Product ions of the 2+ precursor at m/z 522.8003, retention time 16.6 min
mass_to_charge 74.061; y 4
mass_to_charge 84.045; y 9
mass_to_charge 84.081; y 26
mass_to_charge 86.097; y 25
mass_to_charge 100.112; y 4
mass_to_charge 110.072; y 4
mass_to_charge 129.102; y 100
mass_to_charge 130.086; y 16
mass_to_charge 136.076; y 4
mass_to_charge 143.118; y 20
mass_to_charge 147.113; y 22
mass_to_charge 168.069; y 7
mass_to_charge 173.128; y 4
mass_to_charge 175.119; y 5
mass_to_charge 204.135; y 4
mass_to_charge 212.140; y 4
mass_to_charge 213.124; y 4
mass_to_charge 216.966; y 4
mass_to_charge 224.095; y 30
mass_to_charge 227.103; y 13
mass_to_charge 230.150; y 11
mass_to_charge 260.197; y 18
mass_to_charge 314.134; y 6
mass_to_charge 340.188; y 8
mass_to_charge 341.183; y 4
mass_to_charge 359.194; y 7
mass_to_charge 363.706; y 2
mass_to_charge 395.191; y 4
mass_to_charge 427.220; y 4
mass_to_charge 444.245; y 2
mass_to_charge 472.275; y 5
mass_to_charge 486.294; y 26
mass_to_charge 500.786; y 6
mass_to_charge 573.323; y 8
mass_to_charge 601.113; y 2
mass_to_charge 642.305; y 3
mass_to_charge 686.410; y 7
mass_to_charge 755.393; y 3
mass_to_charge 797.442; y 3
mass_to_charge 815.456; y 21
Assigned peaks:
147.113: y1
260.197: y2
486.294: y4
573.323: y5
686.410: y6
815.456: y7
230.150: b2
359.194: b3
472.275: b4
129.102: y1-H2O
130.086: y1-NH3
797.442: y7-H2O
212.140: b2-H2O
213.124: b2-NH3
341.183: b3-H2O
74.061: a1
227.103: internal-PE
314.134: internal-SPE
340.188: internal-PEL
427.220: internal-ELSP
84.045: immonium E-H2O
84.081: immonium K-NH3
86.097: immonium L/I
Call: TKELSPELK - near certain, 99%
Calculated mass: 1043.5863 Da
Mass error: -0.2 ppm
Backbone bonds with an ion: 6 of 8
Precursor neutral mass: 1043.586 Da
Order taken from the database: T1-K2, P6-E7

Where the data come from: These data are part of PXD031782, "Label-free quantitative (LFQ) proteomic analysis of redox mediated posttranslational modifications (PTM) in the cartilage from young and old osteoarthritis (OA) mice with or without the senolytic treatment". The sample material stems from Mus musculus. The digest was prepared with trypsin. For these measurements the instrument was Q Exactive HF.